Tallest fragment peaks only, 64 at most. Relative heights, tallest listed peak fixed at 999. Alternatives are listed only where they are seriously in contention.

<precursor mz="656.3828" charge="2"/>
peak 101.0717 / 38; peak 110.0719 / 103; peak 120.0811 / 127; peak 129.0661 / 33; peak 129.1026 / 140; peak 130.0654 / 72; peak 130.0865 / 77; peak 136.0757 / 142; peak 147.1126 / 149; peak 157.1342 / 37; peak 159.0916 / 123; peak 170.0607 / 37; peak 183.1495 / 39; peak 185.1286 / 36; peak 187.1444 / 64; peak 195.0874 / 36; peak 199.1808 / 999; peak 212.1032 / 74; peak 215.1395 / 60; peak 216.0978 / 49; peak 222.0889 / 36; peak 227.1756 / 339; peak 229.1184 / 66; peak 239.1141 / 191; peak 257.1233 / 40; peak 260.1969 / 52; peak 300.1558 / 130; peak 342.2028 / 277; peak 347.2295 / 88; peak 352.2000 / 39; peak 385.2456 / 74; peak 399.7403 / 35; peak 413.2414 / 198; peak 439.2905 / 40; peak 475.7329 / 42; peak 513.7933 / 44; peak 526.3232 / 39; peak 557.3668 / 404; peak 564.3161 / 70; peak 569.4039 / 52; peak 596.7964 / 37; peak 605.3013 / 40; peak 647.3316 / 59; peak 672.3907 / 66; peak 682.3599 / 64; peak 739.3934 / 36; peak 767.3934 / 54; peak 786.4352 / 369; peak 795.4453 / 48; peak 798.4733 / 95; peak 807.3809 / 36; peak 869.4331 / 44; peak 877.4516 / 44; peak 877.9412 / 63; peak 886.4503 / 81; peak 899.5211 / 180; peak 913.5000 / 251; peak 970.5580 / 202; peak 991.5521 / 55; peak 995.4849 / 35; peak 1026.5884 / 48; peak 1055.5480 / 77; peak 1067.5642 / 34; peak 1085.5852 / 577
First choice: LLDAINDPISIK, 0.99
Mods: none; Molecular formula: C59H102N14O19; Calculated monoisotopic mass: 1310.7446 Da; Explained intensity: 62%; Bond coverage: 9 of 11; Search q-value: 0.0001; Protein match: Nucleolar pre-ribosomal-associated protein 2 (URB2, P47108); Position in protein: 81-92; Precursor neutral mass: 1310.751 Da; Order not shown by the fragments: P8-I9
What each peak is:
* 147.1126 = y1 +K
* 260.1969 = y2 +I
* 347.2295 = y3 +S
* 557.3668 = y5 +PI
* 672.3907 = y6 +D
* 786.4352 = y7 +N
* 899.5211 = y8 +I
* 970.5580 = y9 +A
* 1085.5852 = y10 +D
* 227.1756 = b2 +LL
* 342.2028 = b3 +D
* 413.2414 = b4 +A
* 526.3232 = b5 +I
* 129.1026 = y1-H2O
* 130.0865 = y1-NH3
* 199.1808 = a2
* 385.2456 = a4
* 157.1342 = int(AI-CO)
* 185.1286 = int(AI)
* 229.1184 = int(LD)
* 300.1558 = int(LDA)

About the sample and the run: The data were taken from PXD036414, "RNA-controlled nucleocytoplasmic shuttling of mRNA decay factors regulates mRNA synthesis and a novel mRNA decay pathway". Origin (species): Saccharomyces cerevisiae. The study asks how nucleocytoplasmic shuttling of the yeast mRNA decay factor Xrn1, imported by the karyopherin Kap120 through two nuclear localization sequences, controls mRNA synthesis and decay. Proteomics runs profile the interactome of FLAG-tagged Xrn1 purified from yeast. Enzymatic digestion was performed using trypsin. Measured on Q Exactive (HCD).